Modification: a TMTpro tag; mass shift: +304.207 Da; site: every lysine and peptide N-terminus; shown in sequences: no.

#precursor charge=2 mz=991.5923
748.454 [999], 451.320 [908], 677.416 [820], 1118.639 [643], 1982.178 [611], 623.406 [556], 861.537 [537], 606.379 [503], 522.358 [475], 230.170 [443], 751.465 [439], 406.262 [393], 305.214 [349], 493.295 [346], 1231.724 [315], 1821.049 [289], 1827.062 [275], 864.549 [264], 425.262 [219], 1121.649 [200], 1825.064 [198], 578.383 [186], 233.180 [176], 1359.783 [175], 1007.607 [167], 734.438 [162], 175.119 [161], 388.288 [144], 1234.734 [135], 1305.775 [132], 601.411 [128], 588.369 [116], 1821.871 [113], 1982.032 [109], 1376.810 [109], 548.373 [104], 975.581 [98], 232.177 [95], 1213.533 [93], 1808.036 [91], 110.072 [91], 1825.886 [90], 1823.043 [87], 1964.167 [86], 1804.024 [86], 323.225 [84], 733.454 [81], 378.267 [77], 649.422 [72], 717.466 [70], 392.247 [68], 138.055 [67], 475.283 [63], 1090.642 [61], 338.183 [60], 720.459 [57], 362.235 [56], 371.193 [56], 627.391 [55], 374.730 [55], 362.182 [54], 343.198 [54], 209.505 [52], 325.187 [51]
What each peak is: {"y1 +K": 451.320, "y2 +A": 522.358, "y3 +T": 623.406, "y4 +Q": 751.465, "y5 +I": 864.549, "y7 +EQ": 1121.649, "y8 +L": 1234.734, "y9 +A": 1305.775, "y10 +A": 1376.810, "b1 +T": 406.262, "b2 +S": 493.295, "b3 +L": 606.379, "b4 +A": 677.416, "b5 +A": 748.454, "b6 +L": 861.537, "b8 +EQ": 1118.639, "b9 +I": 1231.724, "b10 +Q": 1359.783, "y4-H2O": 733.454, "y4-NH3": 734.438, "y6-NH3": 975.581, "b2-H2O": 475.283, "b3-H2O": 588.369, "a1": 378.267, "a3": 578.383, "a4": 649.422, "a5": 720.459, "a8": 1090.642, "p": 1982.178, "int IQT-H2O": 325.187, "int IQT": 343.198, "int LEQ": 371.193, "whole tag": 305.214}
Match: TSLAALEQIQTAK
Confidence: 0.99
Other contenders: none close
PTMs: only the fixed ones
Monoisotopic mass: 1981.1705 Da
Precursor mass error: -0.2 ppm
Backbone bonds with an ion: 11 of 12
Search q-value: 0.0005
From protein: GRIP1-associated protein 1 (GRIPAP1, Q4V328)
Neutral mass: 1981.170 Da
Residues whose order the peaks leave open: E7-Q8

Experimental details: In terms of species, the sample is from Homo sapiens. Peptides were produced with trypsin as the protease. For these measurements the instrument was Q Exactive HF-X. Fragment peaks have been charge-reduced to 1+ wherever their charge could be determined.